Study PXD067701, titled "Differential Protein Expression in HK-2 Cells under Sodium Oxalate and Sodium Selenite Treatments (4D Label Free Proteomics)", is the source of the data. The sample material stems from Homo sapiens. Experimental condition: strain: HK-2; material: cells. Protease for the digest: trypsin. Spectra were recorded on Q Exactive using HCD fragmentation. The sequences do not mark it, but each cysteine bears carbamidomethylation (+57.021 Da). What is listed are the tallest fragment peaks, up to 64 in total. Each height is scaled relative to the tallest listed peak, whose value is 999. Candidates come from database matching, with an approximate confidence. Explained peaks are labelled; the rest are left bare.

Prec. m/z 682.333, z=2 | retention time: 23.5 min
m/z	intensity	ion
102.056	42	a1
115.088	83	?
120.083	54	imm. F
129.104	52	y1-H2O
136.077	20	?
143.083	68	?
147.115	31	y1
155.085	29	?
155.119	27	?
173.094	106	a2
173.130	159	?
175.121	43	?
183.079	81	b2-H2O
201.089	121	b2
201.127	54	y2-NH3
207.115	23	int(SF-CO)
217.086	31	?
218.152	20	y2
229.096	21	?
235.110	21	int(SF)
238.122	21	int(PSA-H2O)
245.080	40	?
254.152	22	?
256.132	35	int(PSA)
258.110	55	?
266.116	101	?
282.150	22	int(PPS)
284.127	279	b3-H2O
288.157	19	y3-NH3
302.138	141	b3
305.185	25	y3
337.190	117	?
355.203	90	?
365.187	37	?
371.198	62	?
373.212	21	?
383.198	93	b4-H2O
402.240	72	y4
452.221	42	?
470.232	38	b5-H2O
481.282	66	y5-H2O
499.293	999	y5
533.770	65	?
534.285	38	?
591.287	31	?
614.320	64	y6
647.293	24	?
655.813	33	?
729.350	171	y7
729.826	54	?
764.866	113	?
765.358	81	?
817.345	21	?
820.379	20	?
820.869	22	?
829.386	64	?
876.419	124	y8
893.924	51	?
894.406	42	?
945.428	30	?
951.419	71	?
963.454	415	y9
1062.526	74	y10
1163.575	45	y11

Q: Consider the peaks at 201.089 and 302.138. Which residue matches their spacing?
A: The spacing comes out at 101.049. That corresponds to threonine (T), residue mass 101.048.

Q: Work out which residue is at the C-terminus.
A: Lysine, written K.

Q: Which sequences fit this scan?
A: EATVSFDDPPSAK, probability 0.99

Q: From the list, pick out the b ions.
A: b2 and b3.

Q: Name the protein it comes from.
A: RNA-binding protein FUS (FUS, P35637), residues 336 to 348; the same sequence is also encoded elsewhere (other genes: 1).

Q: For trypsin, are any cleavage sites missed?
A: Count: 0.

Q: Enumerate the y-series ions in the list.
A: y1, y2, y3, y4, y5, y6, y7, y8, y9, y10 and y11.